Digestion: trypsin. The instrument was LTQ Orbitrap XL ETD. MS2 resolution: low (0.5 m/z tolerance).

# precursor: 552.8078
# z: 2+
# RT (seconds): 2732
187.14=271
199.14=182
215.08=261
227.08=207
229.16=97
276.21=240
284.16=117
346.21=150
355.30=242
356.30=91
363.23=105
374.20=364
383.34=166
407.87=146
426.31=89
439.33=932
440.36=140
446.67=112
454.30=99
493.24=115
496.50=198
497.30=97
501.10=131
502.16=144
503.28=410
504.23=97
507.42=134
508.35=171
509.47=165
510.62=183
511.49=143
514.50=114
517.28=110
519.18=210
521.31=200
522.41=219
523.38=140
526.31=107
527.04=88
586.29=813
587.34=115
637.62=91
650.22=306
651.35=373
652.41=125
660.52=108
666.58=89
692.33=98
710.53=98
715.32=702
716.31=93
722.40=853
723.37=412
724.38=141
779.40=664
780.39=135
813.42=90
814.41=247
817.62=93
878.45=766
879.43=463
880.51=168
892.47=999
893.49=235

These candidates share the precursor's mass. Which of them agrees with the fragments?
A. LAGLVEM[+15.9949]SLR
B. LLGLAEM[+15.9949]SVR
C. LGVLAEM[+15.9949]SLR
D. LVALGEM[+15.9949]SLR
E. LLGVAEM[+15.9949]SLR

E fits best.

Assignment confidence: firm, 99%
Assigned peaks: y6 (722.40), y8 (878.45), y8 isotope (879.43), y6 isotope (723.37), y5 (651.35), a4 (355.30), y4 (522.41), b2 (227.08), y9++ (496.50), a2 (199.14), b4 (383.34), y5 isotope (652.41), b3 (284.16), b5 (454.30)